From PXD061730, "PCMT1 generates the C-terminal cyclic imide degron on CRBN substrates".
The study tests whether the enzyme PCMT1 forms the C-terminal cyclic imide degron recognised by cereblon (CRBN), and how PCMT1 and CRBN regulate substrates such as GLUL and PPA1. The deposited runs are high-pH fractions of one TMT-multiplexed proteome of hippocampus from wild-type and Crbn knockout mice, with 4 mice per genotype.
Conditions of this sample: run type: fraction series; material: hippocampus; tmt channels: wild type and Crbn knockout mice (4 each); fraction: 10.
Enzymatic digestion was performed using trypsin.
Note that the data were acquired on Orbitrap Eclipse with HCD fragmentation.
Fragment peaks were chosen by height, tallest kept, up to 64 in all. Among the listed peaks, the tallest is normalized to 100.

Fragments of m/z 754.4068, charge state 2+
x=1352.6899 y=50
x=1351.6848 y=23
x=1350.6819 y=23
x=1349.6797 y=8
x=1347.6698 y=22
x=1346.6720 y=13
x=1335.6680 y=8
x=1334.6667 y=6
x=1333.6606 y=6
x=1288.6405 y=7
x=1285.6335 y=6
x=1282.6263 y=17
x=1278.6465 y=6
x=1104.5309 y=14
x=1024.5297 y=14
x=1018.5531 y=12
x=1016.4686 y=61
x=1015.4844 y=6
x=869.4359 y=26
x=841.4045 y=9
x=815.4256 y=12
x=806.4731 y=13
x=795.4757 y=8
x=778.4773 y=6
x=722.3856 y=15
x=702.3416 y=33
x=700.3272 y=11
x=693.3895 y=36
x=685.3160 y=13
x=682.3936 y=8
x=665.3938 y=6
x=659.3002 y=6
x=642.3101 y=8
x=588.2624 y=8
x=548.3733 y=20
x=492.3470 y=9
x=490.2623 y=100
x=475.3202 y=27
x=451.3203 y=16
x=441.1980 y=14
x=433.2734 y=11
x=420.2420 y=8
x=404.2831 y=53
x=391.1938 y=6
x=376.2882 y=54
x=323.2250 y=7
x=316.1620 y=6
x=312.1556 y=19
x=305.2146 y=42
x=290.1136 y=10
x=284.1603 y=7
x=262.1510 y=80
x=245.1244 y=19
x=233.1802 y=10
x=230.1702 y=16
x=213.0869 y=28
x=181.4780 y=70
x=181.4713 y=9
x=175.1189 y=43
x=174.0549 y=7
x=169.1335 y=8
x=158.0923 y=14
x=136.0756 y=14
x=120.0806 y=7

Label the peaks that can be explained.
175.1189 = y1+ +R | 262.1510 = y2+ +S | 391.1938 = y3+ +E | 490.2623 = y4+ +V | 702.3416 = y6+ +PD | 815.4256 = y7+ +I | 1104.5309 = y9+ +AW(+31.99) | 404.2831 = b1+ +(+304.21)-V | 475.3202 = b2+ +A | 693.3895 = b3+ +W(+31.99) | 806.4731 = b4+ +I | 1018.5531 = b6+ +PD | 158.0923 = y1-NH3+ | 245.1244 = y2-NH3+ | 588.2624 = y5-NH3+ | 685.3160 = y6-NH3+ | 1015.4844 = y8-H2O+ | 1016.4686 = y8-NH3+ | 376.2882 = a1+ | 665.3938 = a3+ | 778.4773 = a4+ | 213.0869 = int. PD | 290.1136 = int. AW(+31.99) | 312.1556 = int. PDV | 441.1980 = int. PDVE | 305.2146 = cleaved tag

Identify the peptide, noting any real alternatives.
(+304.21)-VAW(+31.99)IPDVESR, 0.90

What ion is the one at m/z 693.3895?
Ion: b3+. m/z: 693.3895. Corresponds to the first 3 residues (VAW), charge 1+.

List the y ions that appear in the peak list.
y1, y2, y3, y4, y6, y7 and y9.